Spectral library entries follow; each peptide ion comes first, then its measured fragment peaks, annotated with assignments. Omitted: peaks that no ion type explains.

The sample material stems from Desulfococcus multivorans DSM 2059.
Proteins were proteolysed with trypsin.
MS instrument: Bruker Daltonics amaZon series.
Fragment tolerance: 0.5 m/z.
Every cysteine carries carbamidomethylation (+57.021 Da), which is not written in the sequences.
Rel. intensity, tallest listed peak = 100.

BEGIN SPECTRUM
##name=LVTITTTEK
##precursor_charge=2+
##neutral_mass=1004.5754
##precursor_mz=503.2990
#Mass|Abund|annotation
494.35|100|p-H2O++
793.41|50|y7
230.93|21|y4-H2O++ or y4-NH3++
212.97|15|b2
184.98|14|a2
579.28|5|y5
859.34|5|b8
478.27|4|y4
397.21|4|y7++
147.02|3|y1
692.35|3|y6
580.40|2|y5 isotope
528.42|2|b5
860.45|2|b8 isotope
479.27|2|y4 isotope
END SPECTRUM
P(correct): 99%